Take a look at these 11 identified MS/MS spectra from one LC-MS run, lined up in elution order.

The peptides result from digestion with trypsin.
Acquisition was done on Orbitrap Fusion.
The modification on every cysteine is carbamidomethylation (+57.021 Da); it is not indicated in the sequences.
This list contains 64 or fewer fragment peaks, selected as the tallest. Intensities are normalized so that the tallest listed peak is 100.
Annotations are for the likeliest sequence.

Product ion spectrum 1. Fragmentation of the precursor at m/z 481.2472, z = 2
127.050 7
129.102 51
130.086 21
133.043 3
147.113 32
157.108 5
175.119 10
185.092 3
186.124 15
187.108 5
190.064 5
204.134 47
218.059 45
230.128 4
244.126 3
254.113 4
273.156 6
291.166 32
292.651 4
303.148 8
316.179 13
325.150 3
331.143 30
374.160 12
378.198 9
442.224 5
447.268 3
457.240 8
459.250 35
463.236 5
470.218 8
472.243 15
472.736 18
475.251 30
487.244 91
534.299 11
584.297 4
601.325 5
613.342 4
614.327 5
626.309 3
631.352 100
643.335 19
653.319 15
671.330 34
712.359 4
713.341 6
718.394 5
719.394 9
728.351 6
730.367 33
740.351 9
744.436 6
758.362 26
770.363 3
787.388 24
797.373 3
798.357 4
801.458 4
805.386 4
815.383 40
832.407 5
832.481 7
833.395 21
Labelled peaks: 129.102 = y1-H2O, 130.086 = y1-NH3, 133.043 = imm C(cam), 147.113 = y1, 185.092 = PS internal, 186.124 = y2-H2O, 187.108 = y2-NH3, 190.064 = CG-CO internal, 204.134 = y2, 218.059 = CG internal, 244.126 = b4 2+, 273.156 = y3-H2O, 291.166 = y3, 292.651 = b5 2+, 331.143 = CGL internal, 374.160 = b3, 378.198 = y4, 457.240 = y5-H2O, 459.250 = a4, 470.218 = b4-NH3, 472.243 = precursor-H2O 2+, 472.736 = precursor-NH3 2+, 475.251 = y5, 487.244 = b4, 584.297 = b5, 643.335 = a6, 653.319 = b6-H2O, 671.330 = b6, 730.367 = a7, 740.351 = b7-H2O, 758.362 = b7, 787.388 = a8, 797.373 = b8-H2O, 798.357 = b8-NH3, 805.386 = y8, 815.383 = b8
Assignment: RCGLPSSGK
Match confidence: 99%
Error: -1.3 ppm
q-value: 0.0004
Order taken from the database: C2-G3

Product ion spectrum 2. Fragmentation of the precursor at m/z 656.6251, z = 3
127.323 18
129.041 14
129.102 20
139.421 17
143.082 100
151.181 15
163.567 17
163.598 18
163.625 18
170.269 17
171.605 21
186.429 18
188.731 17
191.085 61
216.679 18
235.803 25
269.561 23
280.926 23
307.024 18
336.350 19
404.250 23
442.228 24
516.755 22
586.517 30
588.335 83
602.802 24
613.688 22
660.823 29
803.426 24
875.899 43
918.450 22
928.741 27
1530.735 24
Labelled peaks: 129.102 = y1-H2O, 191.085 = a2, 404.250 = y3, 442.228 = PSEK internal, 516.755 = y9 2+, 588.335 = y5, 803.426 = y7, 918.450 = y8
Assignment: SMNSNDSSLNDSQPSEKK
Match confidence: 90%
Error: -0.2 ppm
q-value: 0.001
Order taken from the database: S1-L9, S12-Q13, P14-S15, E16-K18

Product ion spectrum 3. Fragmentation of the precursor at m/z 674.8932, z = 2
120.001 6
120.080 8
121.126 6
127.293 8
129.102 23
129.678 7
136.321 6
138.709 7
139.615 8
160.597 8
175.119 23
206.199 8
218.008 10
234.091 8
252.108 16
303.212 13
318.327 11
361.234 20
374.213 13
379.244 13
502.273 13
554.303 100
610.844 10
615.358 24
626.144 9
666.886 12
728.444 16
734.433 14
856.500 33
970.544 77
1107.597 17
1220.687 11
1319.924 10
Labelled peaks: 175.119 = y1, 252.108 = HN internal, 361.234 = b3-H2O, 374.213 = y3, 379.244 = b3, 502.273 = y4, 554.303 = y9 2+, 610.844 = y10 2+, 615.358 = y5, 728.444 = y6, 734.433 = b6, 856.500 = y7, 970.544 = y8, 1107.597 = y9, 1220.687 = y10
Assignment: KLHNQLLQAQR
Match confidence: 99%
Error: -1.2 ppm
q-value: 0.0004
Order taken from the database: A9-Q10

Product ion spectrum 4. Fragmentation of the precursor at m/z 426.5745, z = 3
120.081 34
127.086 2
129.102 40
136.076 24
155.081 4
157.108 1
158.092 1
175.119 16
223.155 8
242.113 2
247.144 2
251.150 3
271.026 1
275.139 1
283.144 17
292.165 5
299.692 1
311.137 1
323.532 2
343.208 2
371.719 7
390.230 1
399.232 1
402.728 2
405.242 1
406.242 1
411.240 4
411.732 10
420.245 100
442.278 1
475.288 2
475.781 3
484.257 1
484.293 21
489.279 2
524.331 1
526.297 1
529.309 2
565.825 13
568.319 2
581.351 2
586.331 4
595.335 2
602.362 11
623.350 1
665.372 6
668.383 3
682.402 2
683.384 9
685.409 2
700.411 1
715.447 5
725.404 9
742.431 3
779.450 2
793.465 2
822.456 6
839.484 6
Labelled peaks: 120.081 = imm F, 127.086 = PG-CO internal, 136.076 = imm Y, 155.081 = PG internal, 157.108 = y1-H2O, 158.092 = y1-NH3, 175.119 = y1, 242.113 = PGS internal, 283.144 = a2, 292.165 = YK internal, 299.692 = y5 2+, 311.137 = b2, 343.208 = y6 2+, 371.719 = y7 2+, 411.240 = a3, 411.732 = y8-NH3 2+, 420.245 = y8 2+, 475.288 = y9-H2O 2+, 475.781 = y9-NH3 2+, 484.293 = y9 2+, 524.331 = y4-NH3, 565.825 = y10 2+, 581.351 = y5-NH3, 668.383 = y6-NH3, 685.409 = y6, 725.404 = y7-NH3, 742.431 = y7, 822.456 = y8-NH3, 839.484 = y8
Assignment: FYKPGSGPLRR
Match confidence: 99%
Error: -1.9 ppm
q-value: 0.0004
Order taken from the database: G7-R10

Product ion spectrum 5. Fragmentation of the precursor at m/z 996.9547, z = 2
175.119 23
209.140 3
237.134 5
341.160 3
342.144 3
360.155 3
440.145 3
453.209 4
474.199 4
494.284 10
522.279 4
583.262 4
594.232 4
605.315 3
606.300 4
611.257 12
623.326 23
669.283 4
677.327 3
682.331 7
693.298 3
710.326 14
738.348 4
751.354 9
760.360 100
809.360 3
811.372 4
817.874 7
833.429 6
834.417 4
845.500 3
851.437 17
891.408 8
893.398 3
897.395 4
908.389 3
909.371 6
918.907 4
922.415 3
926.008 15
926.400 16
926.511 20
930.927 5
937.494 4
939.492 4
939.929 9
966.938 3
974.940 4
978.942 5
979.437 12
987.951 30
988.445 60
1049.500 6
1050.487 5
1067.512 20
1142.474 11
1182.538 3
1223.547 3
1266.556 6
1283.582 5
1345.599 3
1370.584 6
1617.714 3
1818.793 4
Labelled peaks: 175.119 = y1, 209.140 = HV-CO internal, 237.134 = HV internal, 341.160 = b3-H2O, 342.144 = b3-NH3, 360.155 = PFD internal, 453.209 = DHVT internal, 474.199 = b4, 494.284 = y3, 583.262 = y9-NH3 2+, 594.232 = b5-NH3, 605.315 = y4-H2O, 606.300 = y4-NH3, 611.257 = b5, 623.326 = y4, 682.331 = a6, 693.298 = b6-NH3, 710.326 = b6, 738.348 = y5, 751.354 = y12-H2O 2+, 760.360 = y12 2+, 809.360 = y13-NH3 2+, 811.372 = b7, 817.874 = y13 2+, 833.429 = y6-H2O, 834.417 = y6-NH3, 851.437 = y6, 891.408 = y14 2+, 908.389 = b8-H2O, 909.371 = b8-NH3, 926.400 = b8, 930.927 = y15-H2O 2+, 939.929 = y15 2+, 987.951 = precursor-H2O 2+, 988.445 = precursor-NH3 2+, 1049.500 = y8-H2O, 1050.487 = y8-NH3, 1067.512 = y8, 1142.474 = b10, 1182.538 = y9, 1266.556 = y10-NH3, 1283.582 = y10, 1370.584 = b12, 1617.714 = y13-NH3, 1818.793 = b15
Assignment: NPFDHVTDTDIDEYRR
Match confidence: 99%
Error: -1.2 ppm
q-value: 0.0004
Order taken from the database: T9-D10, Y14-R15

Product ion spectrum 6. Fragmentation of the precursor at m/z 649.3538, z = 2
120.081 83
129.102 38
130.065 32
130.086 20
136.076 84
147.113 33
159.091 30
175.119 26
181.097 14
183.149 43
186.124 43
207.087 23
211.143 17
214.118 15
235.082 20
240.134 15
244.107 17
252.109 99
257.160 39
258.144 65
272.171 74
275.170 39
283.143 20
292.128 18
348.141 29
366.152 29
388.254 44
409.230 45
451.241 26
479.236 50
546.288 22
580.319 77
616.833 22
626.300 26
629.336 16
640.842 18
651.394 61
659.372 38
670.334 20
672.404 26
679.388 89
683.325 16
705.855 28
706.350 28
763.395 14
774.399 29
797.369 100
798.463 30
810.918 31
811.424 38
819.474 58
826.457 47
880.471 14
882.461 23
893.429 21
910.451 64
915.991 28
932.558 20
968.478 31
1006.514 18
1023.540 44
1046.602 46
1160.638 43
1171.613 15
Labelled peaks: 120.081 = imm F, 129.102 = y1-H2O, 130.086 = y1-NH3, 147.113 = y1, 235.082 = b2-NH3, 252.109 = b2, 257.160 = y2-H2O, 258.144 = y2-NH3, 275.170 = y2, 348.141 = b3-H2O, 366.152 = b3, 388.254 = y3, 451.241 = a4, 479.236 = b4, 626.300 = b5, 640.842 = precursor-NH3 2+, 672.404 = y6, 683.325 = b6, 797.369 = b7, 819.474 = y7, 882.461 = a8, 893.429 = b8-NH3, 910.451 = b8, 932.558 = y8, 1006.514 = b9-NH3, 1023.540 = b9, 1046.602 = y9, 1160.638 = y10
Assignment: HNNIFGNILQK
Match confidence: 99%
Error: -0.6 ppm
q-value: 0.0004
Order taken from the database: none

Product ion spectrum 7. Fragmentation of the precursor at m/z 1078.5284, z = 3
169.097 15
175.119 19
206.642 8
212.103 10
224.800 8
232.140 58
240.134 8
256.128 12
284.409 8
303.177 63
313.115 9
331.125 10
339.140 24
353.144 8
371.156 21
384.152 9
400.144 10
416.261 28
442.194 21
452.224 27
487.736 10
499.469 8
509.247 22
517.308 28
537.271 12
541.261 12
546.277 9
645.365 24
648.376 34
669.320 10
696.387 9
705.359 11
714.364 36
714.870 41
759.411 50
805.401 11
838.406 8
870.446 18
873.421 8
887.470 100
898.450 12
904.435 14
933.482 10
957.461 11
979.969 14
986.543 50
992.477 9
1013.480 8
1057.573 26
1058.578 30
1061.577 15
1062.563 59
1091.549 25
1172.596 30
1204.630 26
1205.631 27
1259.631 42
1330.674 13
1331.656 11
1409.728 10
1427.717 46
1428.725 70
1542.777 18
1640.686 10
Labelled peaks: 169.097 = PA internal, 175.119 = y1, 212.103 = NP internal, 232.140 = y2, 256.128 = PAS internal, 303.177 = y3, 313.115 = SDQ-H2O internal, 331.125 = SDQ internal, 339.140 = b3, 371.156 = PASD internal, 416.261 = y4, 442.194 = PASDA internal, 452.224 = b4, 487.736 = b10-H2O 2+, 509.247 = b5, 517.308 = y5, 537.271 = b11-H2O 2+, 541.261 = PASDAV internal, 546.277 = b11 2+, 645.365 = y6, 705.359 = y14-H2O 2+, 714.364 = y14 2+, 714.870 = y14 2+ iso1, 759.411 = y7, 838.406 = b17-NH3 2+, 870.446 = y8-NH3, 873.421 = b9-H2O, 887.470 = y8, 986.543 = y9, 992.477 = b10, 1057.573 = y10, 1058.578 = y10 iso1, 1091.549 = b11, 1172.596 = y11, 1204.630 = b12, 1205.631 = b12 iso1, 1259.631 = y12, 1330.674 = y13, 1427.717 = y14, 1428.725 = y14 iso1
Assignment: NSHLGPPTSTVISDQSANPASDAVQNQTLAGR
Match confidence: 99%
Error: -2.3 ppm
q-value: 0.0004
Order taken from the database: N1-H3, P6-T10, S13-N18

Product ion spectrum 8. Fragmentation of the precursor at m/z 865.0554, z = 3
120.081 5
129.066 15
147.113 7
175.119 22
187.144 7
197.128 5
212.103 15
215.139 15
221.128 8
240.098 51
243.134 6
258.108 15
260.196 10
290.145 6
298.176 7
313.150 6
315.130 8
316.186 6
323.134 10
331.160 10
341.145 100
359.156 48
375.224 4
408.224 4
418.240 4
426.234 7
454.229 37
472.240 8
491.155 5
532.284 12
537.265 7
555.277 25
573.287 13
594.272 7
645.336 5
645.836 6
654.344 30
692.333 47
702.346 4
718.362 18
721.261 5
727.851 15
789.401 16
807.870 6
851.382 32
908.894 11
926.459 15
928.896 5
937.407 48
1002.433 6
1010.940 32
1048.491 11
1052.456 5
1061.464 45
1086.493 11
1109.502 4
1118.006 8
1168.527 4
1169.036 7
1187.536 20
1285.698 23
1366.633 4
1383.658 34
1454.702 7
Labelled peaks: 120.081 = imm F, 175.119 = y1, 187.144 = TL-CO internal, 197.128 = PV internal, 215.139 = TL internal, 240.098 = b2-H2O, 258.108 = b2, 290.145 = y2, 298.176 = PVT internal, 316.186 = TLT internal, 331.160 = a3, 341.145 = b3-H2O, 359.156 = b3, 418.240 = y3, 454.229 = b4-H2O, 472.240 = b4, 532.284 = y4, 555.277 = b5-H2O, 573.287 = b5, 594.272 = y9 2+, 692.333 = y11 2+, 702.346 = b6-H2O, 718.362 = y5, 727.851 = y12 2+, 789.401 = y6, 807.870 = y13 2+, 851.382 = y14 2+, 908.894 = y15 2+, 926.459 = y7, 928.896 = y16-NH3 2+, 937.407 = y16 2+, 1002.433 = y17-NH3 2+, 1010.940 = y17 2+, 1052.456 = y18-H2O 2+, 1061.464 = y18 2+, 1086.493 = y8, 1109.502 = y19-NH3 2+, 1118.006 = y19 2+, 1168.527 = y20 2+, 1169.036 = y20 2+ iso1, 1187.536 = y9, 1366.633 = y11-NH3, 1383.658 = y11, 1454.702 = y12
Assignment: (ac)-SQTLTFGDSCAPVTCHAWNKDR
Match confidence: 99%
Error: -1.6 ppm
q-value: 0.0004
Order taken from the database: S1-Q2, P12-V13

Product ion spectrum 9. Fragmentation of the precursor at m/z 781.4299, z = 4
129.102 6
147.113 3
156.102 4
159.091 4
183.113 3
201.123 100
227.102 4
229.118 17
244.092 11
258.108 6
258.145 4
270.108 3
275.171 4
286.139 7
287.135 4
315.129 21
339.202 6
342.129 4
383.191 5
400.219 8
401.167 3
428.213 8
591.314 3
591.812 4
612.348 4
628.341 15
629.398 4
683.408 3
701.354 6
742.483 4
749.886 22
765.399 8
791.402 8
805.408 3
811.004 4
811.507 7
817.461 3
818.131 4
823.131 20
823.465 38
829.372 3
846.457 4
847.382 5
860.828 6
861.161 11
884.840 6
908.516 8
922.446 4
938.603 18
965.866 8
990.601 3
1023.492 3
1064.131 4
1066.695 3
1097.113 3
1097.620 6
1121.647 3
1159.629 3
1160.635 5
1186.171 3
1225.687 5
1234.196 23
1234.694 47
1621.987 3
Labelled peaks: 129.102 = y1-H2O, 147.113 = y1, 201.123 = a2, 229.118 = b2, 244.092 = GDA internal, 258.108 = DAA internal, 258.145 = a3, 275.171 = y2, 286.139 = b3, 315.129 = GDAA internal, 342.129 = PED internal, 401.167 = b4, 629.398 = y5, 683.408 = PSKLEK internal, 742.483 = y6, 811.004 = y14 2+, 823.131 = y21 3+, 823.465 = y21 3+ iso1, 860.828 = y22 3+, 861.161 = y22 3+ iso1, 938.603 = y8, 1066.695 = y9, 1225.687 = y21-NH3 2+, 1234.196 = y21 2+, 1234.694 = y21 2+ iso1
Assignment: DIGDAALPEDFTKEPSKLEKPVILQIQK
Match confidence: 90%
Error: -0.2 ppm
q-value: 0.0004
Order taken from the database: D1-I2, P8-E14, P15-E19, P21-V22, L24-I26

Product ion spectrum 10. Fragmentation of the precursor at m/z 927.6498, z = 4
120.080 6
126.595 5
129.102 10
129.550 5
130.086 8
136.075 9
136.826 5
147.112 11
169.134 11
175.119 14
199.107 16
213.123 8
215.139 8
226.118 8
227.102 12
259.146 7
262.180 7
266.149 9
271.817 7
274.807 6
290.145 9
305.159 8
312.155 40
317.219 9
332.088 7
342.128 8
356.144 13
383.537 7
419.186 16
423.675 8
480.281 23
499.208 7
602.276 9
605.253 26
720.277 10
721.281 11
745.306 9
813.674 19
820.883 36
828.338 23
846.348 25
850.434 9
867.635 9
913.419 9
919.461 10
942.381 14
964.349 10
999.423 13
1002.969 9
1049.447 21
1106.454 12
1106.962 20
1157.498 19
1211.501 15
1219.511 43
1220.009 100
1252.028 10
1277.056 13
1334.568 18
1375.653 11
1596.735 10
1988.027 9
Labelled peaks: 120.080 = imm F, 175.119 = y1, 290.145 = y2, 312.155 = PVD internal, 342.128 = PED internal, 356.144 = b3-NH3, 419.186 = y3, 423.675 = b7 2+, 605.253 = y5, 720.277 = y6, 745.306 = b6, 828.338 = b7-H2O, 846.348 = b7, 913.419 = b16 2+, 964.349 = y8, 1106.454 = y18 2+, 1106.962 = y18 2+ iso1, 1157.498 = b10, 1219.511 = y20 2+, 1220.009 = y20 2+ iso1
Assignment: DEKDEQTPVDLPEDTLLRFDEEEEDDADEDR
Match confidence: 90%
Error: -1.7 ppm
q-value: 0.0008
Order taken from the database: D1-Q6, P8-D10, P12-E13, D14-L16, L17-E23, E24-D25, A27-D28

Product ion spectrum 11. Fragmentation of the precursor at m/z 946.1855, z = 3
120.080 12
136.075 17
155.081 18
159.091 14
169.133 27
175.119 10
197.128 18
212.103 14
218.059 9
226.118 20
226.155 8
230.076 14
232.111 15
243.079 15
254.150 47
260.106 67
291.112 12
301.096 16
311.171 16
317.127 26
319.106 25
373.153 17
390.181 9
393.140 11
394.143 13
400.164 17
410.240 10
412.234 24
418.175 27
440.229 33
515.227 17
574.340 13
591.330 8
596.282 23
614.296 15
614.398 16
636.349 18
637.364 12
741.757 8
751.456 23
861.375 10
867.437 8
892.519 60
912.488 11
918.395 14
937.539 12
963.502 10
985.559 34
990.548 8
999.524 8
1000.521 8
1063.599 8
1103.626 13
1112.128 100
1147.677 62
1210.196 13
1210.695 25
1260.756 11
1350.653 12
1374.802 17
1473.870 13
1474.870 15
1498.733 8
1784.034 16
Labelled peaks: 155.081 = PG internal, 159.091 = imm W, 169.133 = PV-CO internal, 197.128 = PV internal, 212.103 = PN internal, 218.059 = CG internal, 226.155 = y2-H2O, 232.111 = a2, 254.150 = VPG internal, 260.106 = b2, 301.096 = CGT-H2O internal, 311.171 = PNV internal, 317.127 = b3, 319.106 = CGT internal, 390.181 = a4, 400.164 = b4-H2O, 410.240 = PNVV internal, 418.175 = b4, 440.229 = PGVW internal, 515.227 = b5, 574.340 = y9 2+, 596.282 = b6-H2O, 614.296 = b6, 614.398 = y5, 636.349 = PVPGVW internal, 637.364 = PNVVNL internal, 751.456 = y6, 867.437 = b9, 892.519 = y15 2+, 937.539 = y7, 985.559 = y16 2+, 1063.599 = y18 2+, 1103.626 = y19-NH3 2+, 1112.128 = y19 2+, 1147.677 = y9, 1210.196 = y21 2+, 1210.695 = y21 2+ iso1, 1260.756 = y10, 1374.802 = y11, 1473.870 = y12, 1474.870 = y12 iso1, 1784.034 = y15
Assignment: VCGTPVPGVWPNVVNLPLWHTLRPK
Match confidence: 99%
Error: -0.8 ppm
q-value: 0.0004
Order taken from the database: V1-C2, G8-V9, P11-V13, P17-L18, T21-K25